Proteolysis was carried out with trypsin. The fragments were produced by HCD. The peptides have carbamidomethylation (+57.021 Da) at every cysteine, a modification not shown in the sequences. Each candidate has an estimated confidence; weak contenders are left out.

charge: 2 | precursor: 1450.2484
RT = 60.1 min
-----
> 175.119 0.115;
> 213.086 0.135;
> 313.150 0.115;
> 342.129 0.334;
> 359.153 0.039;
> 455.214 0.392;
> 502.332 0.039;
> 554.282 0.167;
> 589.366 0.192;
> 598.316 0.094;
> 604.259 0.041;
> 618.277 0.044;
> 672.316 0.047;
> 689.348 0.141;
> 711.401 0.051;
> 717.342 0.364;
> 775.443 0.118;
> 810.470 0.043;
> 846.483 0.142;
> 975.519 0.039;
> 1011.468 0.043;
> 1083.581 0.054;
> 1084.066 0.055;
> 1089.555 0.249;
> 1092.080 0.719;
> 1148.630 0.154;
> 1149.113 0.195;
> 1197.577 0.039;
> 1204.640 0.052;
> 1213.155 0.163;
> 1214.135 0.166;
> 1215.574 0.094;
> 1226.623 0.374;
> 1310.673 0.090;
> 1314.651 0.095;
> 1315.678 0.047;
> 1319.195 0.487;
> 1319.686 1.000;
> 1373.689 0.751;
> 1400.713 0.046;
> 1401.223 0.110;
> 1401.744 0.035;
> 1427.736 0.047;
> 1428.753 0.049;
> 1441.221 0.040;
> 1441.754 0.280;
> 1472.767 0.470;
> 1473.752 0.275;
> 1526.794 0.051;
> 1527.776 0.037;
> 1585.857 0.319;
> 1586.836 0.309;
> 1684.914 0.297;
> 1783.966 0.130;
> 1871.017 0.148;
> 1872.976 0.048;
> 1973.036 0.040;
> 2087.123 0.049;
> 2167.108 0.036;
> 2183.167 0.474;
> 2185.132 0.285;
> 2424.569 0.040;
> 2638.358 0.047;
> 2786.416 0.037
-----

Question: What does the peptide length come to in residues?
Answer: 25 residues in total.

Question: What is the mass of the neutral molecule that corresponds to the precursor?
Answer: The m/z less the proton mass (1.00728), all multiplied by 2, is 2898.482 Da.

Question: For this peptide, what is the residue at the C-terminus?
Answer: R, that is, arginine.

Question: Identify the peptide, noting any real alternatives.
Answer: VYPDELPNTSVVIVFHNEAWSTLLR (prob. 0.99)

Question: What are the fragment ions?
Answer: {"175.119": "y1", "502.332": "y4", "589.366": "y5", "775.443": "y6", "846.483": "y7", "975.519": "y8", "1089.555": "y9", "1226.623": "y10", "1373.689": "y11", "1472.767": "y12", "1585.857": "y13", "1684.914": "y14", "1783.966": "y15", "1871.017": "y16", "2183.167": "y19", "1092.080": "y19²⁺", "1148.630": "y20²⁺", "1213.155": "y21²⁺", "1319.195": "y23²⁺", "1400.713": "y24²⁺", "604.259": "b5", "717.342": "b6", "1215.574": "b11", "1314.651": "b12", "1427.736": "b13", "1526.794": "b14", "1083.581": "y19-NH3²⁺", "1204.640": "y21-NH3²⁺", "1310.673": "y23-NH3²⁺", "1011.468": "b9-H2O", "1197.577": "b11-H2O", "689.348": "a6", "1441.221": "precursor-H2O²⁺", "1441.754": "precursor-NH3²⁺", "213.086": "internal-PD", "313.150": "internal-PNT", "342.129": "internal-PDE", "455.214": "internal-PDEL", "598.316": "internal-PNTSVV", "1319.686": "y23²⁺+i", "1401.223": "y24²⁺+i"}